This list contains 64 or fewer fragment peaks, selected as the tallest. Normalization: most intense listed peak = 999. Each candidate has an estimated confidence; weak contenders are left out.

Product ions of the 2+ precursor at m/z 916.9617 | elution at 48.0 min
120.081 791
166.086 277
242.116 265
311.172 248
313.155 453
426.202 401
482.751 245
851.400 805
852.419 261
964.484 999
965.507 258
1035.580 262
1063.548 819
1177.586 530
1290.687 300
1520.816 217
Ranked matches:
* HGITQANELVNLTEFF	90%
Mods: none; Elemental formula: C83H125N21O26; Theoretical neutral mass: 1831.9105 Da; Mass error: -0.9 ppm; Matched intensity: 86%; Cleavages seen: 7 of 15; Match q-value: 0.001; Protein: Exportin-2 (CSE1L, P55060); Protein positions: 446-461
What each peak is: y(1) = 166.086; y(2) = 313.155; b(8) = 851.400; b(8)^2 = 426.202; b(9) = 964.484; b(9)^2 = 482.751; b(10) = 1063.548; b(11) = 1177.586; b(12) = 1290.687; y(7)-NH3 = 852.419; y(8)-NH3 = 965.507; imm(F) = 120.081

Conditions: In terms of species, the sample is from Homo sapiens. Conditions of this sample: strain: HEK293T; material: cells, anti-FLAG immunoprecipitate (DVL3 gel band); genotype: FLAG-DVL3 overexpression; treatment: TTBK2 co-expression; extract: unenriched digest. The peptides result from digestion with trypsin. The peptide ions were fragmented by HCD; the mass spectrometer was LTQ Orbitrap Elite.